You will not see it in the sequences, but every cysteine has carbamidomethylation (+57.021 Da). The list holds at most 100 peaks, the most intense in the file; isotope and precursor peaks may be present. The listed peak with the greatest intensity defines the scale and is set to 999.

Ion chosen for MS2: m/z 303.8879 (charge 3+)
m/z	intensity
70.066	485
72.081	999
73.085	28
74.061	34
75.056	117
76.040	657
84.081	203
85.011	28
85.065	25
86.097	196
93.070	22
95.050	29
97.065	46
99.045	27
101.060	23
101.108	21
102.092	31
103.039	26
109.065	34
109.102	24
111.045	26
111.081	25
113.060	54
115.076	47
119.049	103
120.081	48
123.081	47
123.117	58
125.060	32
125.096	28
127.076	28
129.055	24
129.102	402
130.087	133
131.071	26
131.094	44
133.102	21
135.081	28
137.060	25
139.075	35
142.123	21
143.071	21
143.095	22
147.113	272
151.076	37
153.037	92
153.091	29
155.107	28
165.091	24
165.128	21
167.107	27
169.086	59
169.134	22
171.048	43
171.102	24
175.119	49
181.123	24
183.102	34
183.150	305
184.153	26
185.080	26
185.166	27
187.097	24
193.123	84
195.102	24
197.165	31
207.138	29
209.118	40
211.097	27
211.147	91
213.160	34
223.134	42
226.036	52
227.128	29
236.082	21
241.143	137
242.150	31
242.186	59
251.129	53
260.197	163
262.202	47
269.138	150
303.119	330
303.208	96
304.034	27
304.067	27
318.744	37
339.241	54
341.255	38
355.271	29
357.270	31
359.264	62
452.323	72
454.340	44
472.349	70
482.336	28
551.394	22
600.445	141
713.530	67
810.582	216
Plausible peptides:
1) VPLKIVLK (almost certain, 99%)
Modified residues: none
Theoretical neutral mass: 908.6423 Da
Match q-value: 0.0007
Taxon: Saccharomyces cerevisiae
Marked peaks: imm(P) (70.066), imm(V) (72.081), imm(V) isotope (73.085), y1²⁺ (74.061), imm(K-NH3) (84.081), imm(L/I) (86.097), imm(K) (101.108), y1-H2O (129.102), y1-NH3 (130.087), y1 (147.113), a2 (169.134), b4-NH3²⁺ (211.147), y2-H2O (242.186), y2 (260.197), internal-PLK (339.241), y3-H2O (341.255), internal-LKI (355.271), y6²⁺ (357.270), y3 (359.264), internal-PLKI (452.323), y4-H2O (454.340), y4 (472.349), b5 (551.394), y5 (600.445), y6 (713.530), y7 (810.582)

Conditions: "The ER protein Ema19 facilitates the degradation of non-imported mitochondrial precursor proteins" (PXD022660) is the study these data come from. The study's record names Chlamydomonas reinhardtii and Saccharomyces cerevisiae. Protease used: trypsin. Instrument: Q Exactive HF. The software merged each recognised isotope cluster into one peak at charge 1.